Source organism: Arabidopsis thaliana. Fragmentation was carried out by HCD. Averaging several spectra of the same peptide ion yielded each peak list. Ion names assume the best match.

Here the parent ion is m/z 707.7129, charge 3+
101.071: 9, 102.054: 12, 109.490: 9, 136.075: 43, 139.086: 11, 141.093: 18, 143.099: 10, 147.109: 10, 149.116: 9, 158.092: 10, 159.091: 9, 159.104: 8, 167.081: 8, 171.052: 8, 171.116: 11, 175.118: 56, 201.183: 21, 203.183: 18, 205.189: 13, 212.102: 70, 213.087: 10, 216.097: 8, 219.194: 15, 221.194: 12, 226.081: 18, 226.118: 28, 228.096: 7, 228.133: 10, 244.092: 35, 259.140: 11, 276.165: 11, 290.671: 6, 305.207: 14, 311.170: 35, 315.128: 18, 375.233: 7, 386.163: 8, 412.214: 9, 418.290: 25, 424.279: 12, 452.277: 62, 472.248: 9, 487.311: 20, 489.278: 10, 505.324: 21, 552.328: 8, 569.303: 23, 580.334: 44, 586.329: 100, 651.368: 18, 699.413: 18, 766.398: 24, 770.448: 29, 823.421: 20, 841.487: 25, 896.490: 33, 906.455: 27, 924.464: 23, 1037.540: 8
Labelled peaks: y1 = 175.12; y2 = 276.17; y3 = 375.23; y4 = 489.28; y5 = 586.33; y6 = 699.41; y7 = 770.45; y8 = 841.49; b1 = 452.28; b2 = 580.33; b3 = 651.37; b4 = 766.40; b5 = 823.42; b6 = 924.46; b7 = 1037.54; y1-17 = 158.09; y2-17 = 259.14; y4-17 = 472.25; y5-17 = 569.30; b6-18 = 906.46; a1 = 424.28; int(PN) = 212.10; int(NE-28) = 216.10; int(NE-18) = 226.08; int(LN) = 228.13; int(NE) = 244.09; int(PNV) = 311.17; int(QAD) = 315.13; int(NEAA) = 386.16; int(PNVT) = 412.21; imm(Q) = 101.07; imm(E) = 102.05; tag ion = 305.21
Matches: {"(+304.21)-FQADGTLNEAAIPNVTR": 0.99}
Modifications: an iTRAQ 8-plex tag on the N-terminus
Matched intensity: 67%
Bonds covered: 15 of 16
Order taken from the database: N8-E9